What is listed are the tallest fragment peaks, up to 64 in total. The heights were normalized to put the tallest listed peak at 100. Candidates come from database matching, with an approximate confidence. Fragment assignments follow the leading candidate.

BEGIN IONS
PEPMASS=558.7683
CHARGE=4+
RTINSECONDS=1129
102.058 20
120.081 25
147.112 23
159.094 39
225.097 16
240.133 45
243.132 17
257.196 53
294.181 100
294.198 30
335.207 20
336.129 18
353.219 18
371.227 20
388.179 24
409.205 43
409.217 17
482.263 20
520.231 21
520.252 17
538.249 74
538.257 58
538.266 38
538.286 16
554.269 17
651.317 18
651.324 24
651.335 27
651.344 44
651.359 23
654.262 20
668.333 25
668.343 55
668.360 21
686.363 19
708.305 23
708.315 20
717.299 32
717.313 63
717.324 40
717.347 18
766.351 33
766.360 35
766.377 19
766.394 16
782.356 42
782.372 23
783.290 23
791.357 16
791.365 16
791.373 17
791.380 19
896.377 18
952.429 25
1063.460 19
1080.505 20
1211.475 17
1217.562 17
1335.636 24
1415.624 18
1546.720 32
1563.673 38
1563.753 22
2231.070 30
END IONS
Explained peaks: {"147.112": "y1", "294.181": "y2", "409.205": "y3", "538.249": "y4", "651.335": "y5", "766.360": "y6", "952.429": "y8", "1080.505": "y9", "1217.562": "y10", "717.313": "y12²⁺", "1546.720": "y13", "371.227": "b3", "686.363": "b5", "791.365": "b13²⁺", "520.231": "y4-H2O", "1063.460": "y9-NH3", "1415.624": "y12-H2O", "708.305": "y12-H2O²⁺", "240.133": "b2-H2O", "353.219": "b3-H2O", "482.263": "b4-H2O", "668.343": "b5-H2O", "782.356": "b13-H2O²⁺", "554.269": "p-H2O⁴⁺", "225.097": "internal SH", "243.132": "internal IE", "120.081": "F immonium", "159.094": "W immonium"}
Proposed peptide: EKIEWLESHQDADIEDFK
Probability correct: 99%
Mods: none
Elemental formula: C99H146N24O35
Calculated mass: 2231.0382 Da
Precursor mass error: +2.6 ppm
Matched intensity: 49%
Backbone bonds with an ion: 12 of 17
Organism: Homo sapiens
Measured neutral mass: 2231.044 Da
Order not shown by the fragments: E1-I3, E4-W5, E7-S8, D11-A12

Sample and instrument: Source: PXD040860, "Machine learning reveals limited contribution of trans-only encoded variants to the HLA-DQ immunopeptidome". Derived from Homo sapiens. Recorded for this sample: run type: fraction series; strain: IHW09004; material: HLA-homozygous B lymphoblastoid cells; medium: RPMI with 15% fetal bovine serum and sodium pyruvate; extract: HLA-DQ-bound peptides (SPVL3 antibody affinity eluate); fraction: RP-HPLC fraction 22. Protease treatment was omitted before the peptides were measured. Acquired on TripleTOF 5600.